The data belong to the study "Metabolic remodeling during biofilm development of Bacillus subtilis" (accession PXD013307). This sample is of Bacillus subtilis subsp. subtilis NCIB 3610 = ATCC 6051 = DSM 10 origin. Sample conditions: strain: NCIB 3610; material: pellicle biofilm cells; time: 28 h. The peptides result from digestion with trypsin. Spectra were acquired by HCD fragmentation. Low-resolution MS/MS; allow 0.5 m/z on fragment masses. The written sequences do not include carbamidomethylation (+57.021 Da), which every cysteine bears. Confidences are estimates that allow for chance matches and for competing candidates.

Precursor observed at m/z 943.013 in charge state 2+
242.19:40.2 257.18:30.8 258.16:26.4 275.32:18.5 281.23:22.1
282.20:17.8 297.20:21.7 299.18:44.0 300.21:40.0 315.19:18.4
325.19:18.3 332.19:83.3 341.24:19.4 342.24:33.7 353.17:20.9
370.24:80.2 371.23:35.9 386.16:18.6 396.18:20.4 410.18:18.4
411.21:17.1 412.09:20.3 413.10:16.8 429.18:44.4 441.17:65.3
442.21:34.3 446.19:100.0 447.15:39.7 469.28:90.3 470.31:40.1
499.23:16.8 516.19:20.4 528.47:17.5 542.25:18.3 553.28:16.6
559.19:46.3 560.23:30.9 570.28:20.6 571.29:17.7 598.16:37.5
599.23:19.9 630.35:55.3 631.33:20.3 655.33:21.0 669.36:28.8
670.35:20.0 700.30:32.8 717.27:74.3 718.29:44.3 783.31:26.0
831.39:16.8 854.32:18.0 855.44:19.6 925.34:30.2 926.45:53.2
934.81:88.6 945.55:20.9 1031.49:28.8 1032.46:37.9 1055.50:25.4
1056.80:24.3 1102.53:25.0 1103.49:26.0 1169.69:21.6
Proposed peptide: KGLAVEANASNISALNGQK
Est. probability: 99%
PTMs: none | Molecular formula: C79H137N25O28 | Theoretical neutral mass: 1884.0065 Da | Share of listed intensity explained: 49% | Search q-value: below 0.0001 | Protein match: Large ribosomal subunit protein bL9 (rplI, P37437) | Residues: 33-51 | Species: Bacillus subtilis | Measured neutral mass: 1884.011 Da
Fragment ions: {"332.19": "y3+", "446.19": "y4+", "559.19": "y5+", "630.35": "y6+", "717.27": "y7+", "1031.49": "y10+", "516.19": "y10++", "1102.53": "y11+", "299.18": "b3+", "370.24": "b4+", "469.28": "b5+", "669.36": "b7+", "783.31": "b8+", "854.32": "b9+", "1055.50": "b11+", "528.47": "b11++", "257.18": "y2-H2O+", "315.19": "y3-NH3+", "542.25": "y5-NH3+", "281.23": "b3-H2O+", "353.17": "b4-NH3+", "342.24": "a4+", "570.28": "a6+", "447.15": "y4+ M+1", "631.33": "y6+ M+1", "718.29": "y7+ M+1"}